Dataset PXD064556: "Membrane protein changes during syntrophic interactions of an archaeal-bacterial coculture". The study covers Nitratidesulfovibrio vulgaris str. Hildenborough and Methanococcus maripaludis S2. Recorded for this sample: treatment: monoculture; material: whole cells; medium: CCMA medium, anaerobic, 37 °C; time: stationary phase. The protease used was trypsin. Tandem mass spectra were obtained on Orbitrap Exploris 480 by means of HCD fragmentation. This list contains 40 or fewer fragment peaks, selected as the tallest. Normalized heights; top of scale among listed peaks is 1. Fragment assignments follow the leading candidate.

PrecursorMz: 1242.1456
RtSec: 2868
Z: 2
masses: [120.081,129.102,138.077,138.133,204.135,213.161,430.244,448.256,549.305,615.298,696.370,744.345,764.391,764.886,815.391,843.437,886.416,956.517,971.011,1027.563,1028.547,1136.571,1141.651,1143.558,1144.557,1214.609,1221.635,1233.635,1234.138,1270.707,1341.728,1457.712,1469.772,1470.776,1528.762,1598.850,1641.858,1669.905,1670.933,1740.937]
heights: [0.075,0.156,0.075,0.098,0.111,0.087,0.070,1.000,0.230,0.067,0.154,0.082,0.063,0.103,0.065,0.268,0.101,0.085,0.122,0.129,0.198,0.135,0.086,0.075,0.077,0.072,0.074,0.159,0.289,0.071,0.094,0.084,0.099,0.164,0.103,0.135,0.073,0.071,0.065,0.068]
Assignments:
- F immonium, 120.08
- y1-H2O, 129.10
- y2, 204.14
- b2, 213.16
- y4-H2O, 430.24
- y4, 448.26
- y5, 549.31
- b6, 615.30
- y6, 696.37
- b7, 744.35
- b15²⁺, 764.39
- b15²⁺ iso1, 764.89
- b8, 815.39
- y7, 843.44
- b9, 886.42
- y8, 956.52
- y9, 1027.56
- b11, 1143.56
- b11 iso1, 1144.56
- b12, 1214.61
- parent-NH3²⁺, 1233.64
- parent-NH3²⁺ iso1, 1234.14
- y13, 1469.77
- y13 iso1, 1470.78
Call: VLTDDAEAAKEAEIAIFFTPFGK (tentative) / VITDDAEAAKEAEIAIFFTPFGK (tentative)
The sequence fits with Ile and with Leu.
Observed mass: 2482.277 Da